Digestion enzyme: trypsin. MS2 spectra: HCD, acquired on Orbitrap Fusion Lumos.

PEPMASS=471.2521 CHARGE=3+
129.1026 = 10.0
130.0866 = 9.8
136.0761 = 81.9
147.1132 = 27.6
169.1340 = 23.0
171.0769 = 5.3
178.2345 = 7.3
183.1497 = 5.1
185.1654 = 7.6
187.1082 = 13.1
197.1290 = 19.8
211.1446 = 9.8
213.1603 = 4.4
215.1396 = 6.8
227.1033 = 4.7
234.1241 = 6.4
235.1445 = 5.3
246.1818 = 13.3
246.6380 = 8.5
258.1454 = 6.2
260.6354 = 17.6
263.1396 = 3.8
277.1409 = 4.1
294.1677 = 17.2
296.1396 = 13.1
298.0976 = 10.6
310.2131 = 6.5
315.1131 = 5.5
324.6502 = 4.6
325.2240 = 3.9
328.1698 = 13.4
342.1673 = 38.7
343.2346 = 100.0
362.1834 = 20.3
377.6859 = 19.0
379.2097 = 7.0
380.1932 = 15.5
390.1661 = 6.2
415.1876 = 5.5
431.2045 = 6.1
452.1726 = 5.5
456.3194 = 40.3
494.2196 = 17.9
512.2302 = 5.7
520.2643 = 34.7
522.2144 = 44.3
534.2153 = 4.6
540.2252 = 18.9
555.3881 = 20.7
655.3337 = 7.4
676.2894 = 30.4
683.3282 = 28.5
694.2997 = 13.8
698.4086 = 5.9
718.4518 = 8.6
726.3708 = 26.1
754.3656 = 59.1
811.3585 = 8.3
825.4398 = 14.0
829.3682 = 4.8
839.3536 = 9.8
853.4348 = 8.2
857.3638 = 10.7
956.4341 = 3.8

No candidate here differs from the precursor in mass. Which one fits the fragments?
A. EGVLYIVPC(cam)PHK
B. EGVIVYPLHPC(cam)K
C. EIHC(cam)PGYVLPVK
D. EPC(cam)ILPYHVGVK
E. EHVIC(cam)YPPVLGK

The answer is C. Match counts for b and y ions: 1 for A, 1 for B, 11 for C, 3 for D and 1 for E.

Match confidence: 99%
Fragment matches:
* 129.1026 = y1-H2O
* 130.0866 = y1-NH3
* 136.0761 = Y immonium
* 147.1132 = y1
* 169.1340 = int(PV-CO)
* 183.1497 = int(LP-CO)
* 185.1654 = int(VL-CO)
* 197.1290 = int(PV)
* 211.1446 = int(LP)
* 213.1603 = int(VL)
* 215.1396 = a2
* 235.1445 = int(YV-CO)
* 246.1818 = y2
* 263.1396 = int(YV)
* 298.0976 = int(HC(cam))
* 310.2131 = int(VLP)
* 315.1131 = int(C(cam)PG)
* 325.2240 = y3-H2O
* 343.2346 = y3
* 362.1834 = b3-H2O
* 380.1932 = b3
* 452.1726 = int(HC(cam)PG)
* 456.3194 = y4
* 512.2302 = a4
* 522.2144 = b4-H2O
* 540.2252 = b4
* 555.3881 = y5
* 676.2894 = b6-H2O
* 694.2997 = b6
* 718.4518 = y6
* 829.3682 = a7
* 839.3536 = b7-H2O
* 857.3638 = b7
* 956.4341 = b8